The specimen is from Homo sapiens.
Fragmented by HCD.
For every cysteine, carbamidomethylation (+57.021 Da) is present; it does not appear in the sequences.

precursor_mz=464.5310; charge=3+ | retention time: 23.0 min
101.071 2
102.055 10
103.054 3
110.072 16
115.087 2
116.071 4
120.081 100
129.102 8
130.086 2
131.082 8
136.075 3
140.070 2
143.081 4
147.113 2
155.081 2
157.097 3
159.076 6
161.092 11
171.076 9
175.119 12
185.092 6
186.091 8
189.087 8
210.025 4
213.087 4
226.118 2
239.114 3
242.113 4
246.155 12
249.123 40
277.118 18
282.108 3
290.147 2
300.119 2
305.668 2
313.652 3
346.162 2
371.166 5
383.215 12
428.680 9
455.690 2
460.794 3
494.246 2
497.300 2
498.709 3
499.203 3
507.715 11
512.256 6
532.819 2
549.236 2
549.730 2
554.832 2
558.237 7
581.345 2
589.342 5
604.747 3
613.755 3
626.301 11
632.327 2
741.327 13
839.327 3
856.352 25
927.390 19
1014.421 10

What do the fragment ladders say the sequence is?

The precursor at m/z 464.5310 with charge 3+ has a neutral mass of 1390.571 Da.

The y series goes from the C-terminus, and its starting value is water plus a proton (19.018):
y1 175.119: +156.101 = R
y2 246.155: +71.036 = A
y3 383.215: +137.060 = H
y4 512.256: +129.041 = E
y5 626.301: +114.045 = N
y6 741.327: +115.026 = D
y7 856.352: +115.025 = D
y8 927.390: +71.038 = A
y9 1014.421: +87.031 = S
MH+ minus the last y ion: 377.16 = a gap that this step does not resolve

From these steps alone: <377.16>SADDNEHAR.

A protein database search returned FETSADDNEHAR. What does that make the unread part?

Gap 377.16 -> FET (377.159)
Its calculated mass is 1390.575 Da, and the precursor gives 1390.571.

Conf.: 0.99
Peak annotations: immonium F 120.081, a2 249.123, y7 856.352, y8 927.390, b2 277.118, immonium H 110.072, y6 741.327, y1 175.119, y2 246.155, y3 383.215, internal TS-CO 161.092, y9^2 507.715, y5 626.301, immonium E 102.055, y9 1014.421, y7^2 428.680, internal TS-H2O 171.076, internal SA-CO 131.082, internal TS 189.087, y10^2 558.237, y4 512.256, internal SA 159.076, y6^2 371.166, y9-NH3^2 499.203, y9-H2O^2 498.709, y5^2 313.652, y11-H2O^2 613.755, y7-NH3 839.327, y10-NH3^2 549.730, y8-NH3^2 455.690, y10-H2O^2 549.236, y4-H2O 494.246